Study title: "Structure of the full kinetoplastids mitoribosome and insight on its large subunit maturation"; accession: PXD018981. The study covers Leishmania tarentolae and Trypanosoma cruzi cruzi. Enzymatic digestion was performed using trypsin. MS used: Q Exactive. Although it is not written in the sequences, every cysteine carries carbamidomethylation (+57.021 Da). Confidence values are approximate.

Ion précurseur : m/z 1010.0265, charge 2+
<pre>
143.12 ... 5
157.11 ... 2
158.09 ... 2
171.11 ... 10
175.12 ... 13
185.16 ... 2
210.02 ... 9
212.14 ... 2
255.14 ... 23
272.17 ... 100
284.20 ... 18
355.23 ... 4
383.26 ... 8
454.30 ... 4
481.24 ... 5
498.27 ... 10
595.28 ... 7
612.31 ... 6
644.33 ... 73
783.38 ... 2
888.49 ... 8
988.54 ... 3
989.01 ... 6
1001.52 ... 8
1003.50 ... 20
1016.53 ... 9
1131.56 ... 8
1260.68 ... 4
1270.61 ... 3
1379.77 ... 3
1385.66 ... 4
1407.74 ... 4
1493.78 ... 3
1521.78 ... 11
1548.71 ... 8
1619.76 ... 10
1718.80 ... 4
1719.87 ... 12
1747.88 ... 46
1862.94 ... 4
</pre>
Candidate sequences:
  AVIVAYDRQPFFNPEPR - 0.99
Theoretical neutral mass: 2018.0374 Da | Precursor error: +0.5 ppm | Observed mass: 2018.038 Da
Fragment matches: 143.12 [a2]; 157.11 [y1-H2O]; 158.09 [y1-NH3]; 171.11 [b2]; 175.12 [y1]; 255.14 [y2-NH3]; 272.17 [y2]; 284.20 [b3]; 383.26 [b4]; 454.30 [b5]; 481.24 [y4-NH3]; 498.27 [y4]; 595.28 [y5-NH3]; 612.31 [y5]; 644.33 [y10²⁺]; 783.38 [y12²⁺]; 888.49 [b8]; 1001.52 [prec-NH3²⁺]; 1003.50 [y8]; 1131.56 [y9]; 1260.68 [b11]; 1385.66 [y11-NH3]; 1407.74 [b12]; 1493.78 [a13]; 1521.78 [b13]; 1548.71 [y12-NH3]; 1619.76 [y13-NH3]; 1747.88 [b15]